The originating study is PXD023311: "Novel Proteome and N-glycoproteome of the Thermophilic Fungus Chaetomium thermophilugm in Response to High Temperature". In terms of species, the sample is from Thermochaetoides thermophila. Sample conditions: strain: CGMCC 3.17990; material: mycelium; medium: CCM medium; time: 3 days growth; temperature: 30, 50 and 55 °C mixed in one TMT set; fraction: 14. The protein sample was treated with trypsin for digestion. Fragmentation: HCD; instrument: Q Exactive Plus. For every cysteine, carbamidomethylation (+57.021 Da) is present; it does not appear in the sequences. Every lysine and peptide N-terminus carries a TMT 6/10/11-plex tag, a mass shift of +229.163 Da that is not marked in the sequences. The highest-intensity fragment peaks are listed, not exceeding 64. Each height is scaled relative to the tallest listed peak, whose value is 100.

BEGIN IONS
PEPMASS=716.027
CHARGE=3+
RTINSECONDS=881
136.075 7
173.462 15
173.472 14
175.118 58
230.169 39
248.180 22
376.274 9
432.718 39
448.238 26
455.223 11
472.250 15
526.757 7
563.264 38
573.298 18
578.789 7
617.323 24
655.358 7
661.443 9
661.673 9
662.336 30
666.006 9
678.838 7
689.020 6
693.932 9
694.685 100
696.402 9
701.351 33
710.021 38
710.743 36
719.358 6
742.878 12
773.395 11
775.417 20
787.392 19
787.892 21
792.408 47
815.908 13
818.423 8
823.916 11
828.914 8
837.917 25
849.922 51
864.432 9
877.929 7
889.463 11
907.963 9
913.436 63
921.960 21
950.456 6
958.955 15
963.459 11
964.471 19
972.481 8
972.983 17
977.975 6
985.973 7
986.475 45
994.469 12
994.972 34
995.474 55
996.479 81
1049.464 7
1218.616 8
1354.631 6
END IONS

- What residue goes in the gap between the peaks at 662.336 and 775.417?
  The interval measures 113.081 and matches leucine or isoleucine (L/I), residue mass 113.084.

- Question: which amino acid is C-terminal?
  Arginine, symbol R.

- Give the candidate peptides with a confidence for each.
  W(diox)DVLNTSRPNETPAER 90%

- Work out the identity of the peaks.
  175.118 → y1
472.250 → y4
573.298 → y5
913.436 → y8
578.789 → y10 2+
742.878 → y13 2+
792.408 → y14 2+
849.922 → y15 2+
448.238 → b1
563.264 → b2
662.336 → b3
775.417 → b4
889.463 → b5
617.323 → b8 2+
787.392 → b11 2+
837.917 → b12 2+
921.960 → b14 2+
986.475 → b15 2+
455.223 → y4-NH3
526.757 → y9-NH3 2+
1354.631 → y12-NH3
828.914 → b12-H2O 2+
877.929 → b13-NH3 2+
977.975 → b15-NH3 2+
710.021 → precursor-H2O 3+
230.169 → tag ion
787.892 → b11 2+ M+1

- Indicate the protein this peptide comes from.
  Putative rho-GTPase-activating protein (CTHT_0029220, G0S834, Chaetomium thermophilum), residues 331 to 346.

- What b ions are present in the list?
  b1, b2, b3, b4, b5, b8, b11, b12, b14 and b15.

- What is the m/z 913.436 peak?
  The peak at m/z 913.436 is y8: the last 8 residues (PNETPAER), charge 1+.